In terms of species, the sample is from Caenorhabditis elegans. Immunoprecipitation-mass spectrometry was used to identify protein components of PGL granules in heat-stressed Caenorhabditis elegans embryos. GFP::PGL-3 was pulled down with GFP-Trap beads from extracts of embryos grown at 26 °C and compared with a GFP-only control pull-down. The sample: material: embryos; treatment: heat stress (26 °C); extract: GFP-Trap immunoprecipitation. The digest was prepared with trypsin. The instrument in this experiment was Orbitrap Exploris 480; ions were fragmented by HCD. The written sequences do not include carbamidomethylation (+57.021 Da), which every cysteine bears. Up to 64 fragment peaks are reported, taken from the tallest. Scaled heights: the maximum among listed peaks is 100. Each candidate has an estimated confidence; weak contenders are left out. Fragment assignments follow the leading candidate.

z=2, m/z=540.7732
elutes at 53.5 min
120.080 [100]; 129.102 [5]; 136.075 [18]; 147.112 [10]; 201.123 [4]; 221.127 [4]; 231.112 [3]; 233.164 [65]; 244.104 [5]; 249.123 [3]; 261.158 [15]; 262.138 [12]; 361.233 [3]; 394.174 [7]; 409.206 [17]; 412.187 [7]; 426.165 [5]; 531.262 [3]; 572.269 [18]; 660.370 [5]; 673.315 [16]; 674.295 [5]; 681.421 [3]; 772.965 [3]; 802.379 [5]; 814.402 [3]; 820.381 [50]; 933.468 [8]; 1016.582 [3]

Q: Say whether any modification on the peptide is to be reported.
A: None.

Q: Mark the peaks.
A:
147.112 y1 +K
262.138 y2 +D
409.206 y3 +F
572.269 y4 +Y
673.315 y5 +T
820.381 y6 +F
933.468 y7 +L
261.158 b2 +FL
129.102 y1-H2O
802.379 y6-H2O
233.164 a2
221.127 internal FT-CO
231.112 internal FT-H2O
249.123 internal FT
394.174 internal FTY-H2O
412.187 internal FTY
426.165 internal YFD
120.080 immonium F
136.075 immonium Y

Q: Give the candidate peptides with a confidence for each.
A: FLFTYFDK 99%

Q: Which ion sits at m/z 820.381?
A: Identity of m/z 820.381: y6 - the last 6 residues (FTYFDK), charge 1+.

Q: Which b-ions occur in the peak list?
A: b2.

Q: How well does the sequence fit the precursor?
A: Since the calculated m/z is 540.7737, the error works out to -0.9 ppm.